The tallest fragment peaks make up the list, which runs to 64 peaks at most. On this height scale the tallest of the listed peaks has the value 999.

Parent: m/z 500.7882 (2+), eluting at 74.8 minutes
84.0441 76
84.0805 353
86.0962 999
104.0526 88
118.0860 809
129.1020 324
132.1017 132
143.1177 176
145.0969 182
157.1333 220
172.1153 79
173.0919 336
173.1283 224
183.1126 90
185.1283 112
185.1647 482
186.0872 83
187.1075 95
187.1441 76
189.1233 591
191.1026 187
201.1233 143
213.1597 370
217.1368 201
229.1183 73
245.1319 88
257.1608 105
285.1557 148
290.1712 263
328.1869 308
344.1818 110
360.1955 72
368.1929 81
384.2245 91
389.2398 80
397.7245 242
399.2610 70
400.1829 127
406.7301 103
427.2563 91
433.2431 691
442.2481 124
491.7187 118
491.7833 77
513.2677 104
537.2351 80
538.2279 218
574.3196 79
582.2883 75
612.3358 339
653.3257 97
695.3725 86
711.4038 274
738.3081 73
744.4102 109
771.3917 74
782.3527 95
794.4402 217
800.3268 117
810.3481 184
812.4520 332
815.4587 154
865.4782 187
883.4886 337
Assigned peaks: 118.09 = y1 | 189.12 = y2 | 290.17 = y3 | 389.24 = y4 | 574.32 = y7 | 213.16 = b2 | 328.19 = b3 | 427.26 = b4 | 612.34 = b7 | 711.40 = b8 | 812.45 = b9 | 883.49 = b10 | 794.44 = b9-H2O | 865.48 = b10-H2O | 185.16 = a2 | 399.26 = a4 | 491.78 = p-H2O++ | 145.10 = internal TA-CO | 173.09 = internal TA | 173.13 = internal VT-CO | 183.11 = internal VT-H2O | 186.09 = internal GGA | 201.12 = internal VT | 229.12 = internal LD | 285.16 = internal VGGA | 86.10 = immonium L/I
Sequence: VLDVGGAVTAV 99%
Modifications: none
Chemical formula: C44H77N11O15
Calculated mass: 999.5601 Da
Precursor error: +1.8 ppm
Measured neutral mass: 999.562 Da
Residues the ladder does not order: V1-L2, G5-A7

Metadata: Taxonomy: Homo sapiens. Was there a digestion step? No, the peptides were measured without protease treatment. Spectra were recorded on Orbitrap Fusion using HCD fragmentation.